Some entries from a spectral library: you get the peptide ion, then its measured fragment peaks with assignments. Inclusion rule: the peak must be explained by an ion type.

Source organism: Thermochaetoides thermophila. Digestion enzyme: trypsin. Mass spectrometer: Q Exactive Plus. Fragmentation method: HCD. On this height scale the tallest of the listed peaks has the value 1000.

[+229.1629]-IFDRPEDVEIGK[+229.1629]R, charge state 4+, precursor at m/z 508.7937
112.087; 75 (imm(R-NH3)) | 120.081; 54 (imm(F)) | 175.119; 215 (y1) | 230.170; 240 (cleaved tag) | 315.258; 70 (a1) |
342.129; 52 (internal-PED) | 343.230; 51 (y4-NH3++) | 343.253; 172 (b1) | 351.744; 960 (y4++) | 381.228; 336 (b4++) |
424.576; 69 (y9+++) | 465.799; 660 (y6++) | 476.609; 361 (y10+++) | 490.322; 164 (b2) | 494.279; 148 (b6++) |
504.294; 98 (prec-H2O++++) | 504.542; 98 (prec-NH3++++) | 523.312; 248 (y7++) | 551.789; 853 (b7++) | 563.974; 76 (y12+++) |
572.371; 242 (y3-NH3) | 578.827; 60 (y8-H2O++) | 587.835; 193 (y8++) | 601.323; 198 (b8++) | 605.349; 448 (b3) |
620.019; 258 (b12+++) | 636.360; 918 (y9++) | 665.845; 1000 (b9++) | 685.456; 58 (y4-NH3) | 744.424; 196 (b4-NH3) |
836.948; 49 (y12-NH3++)
Reliability: 99%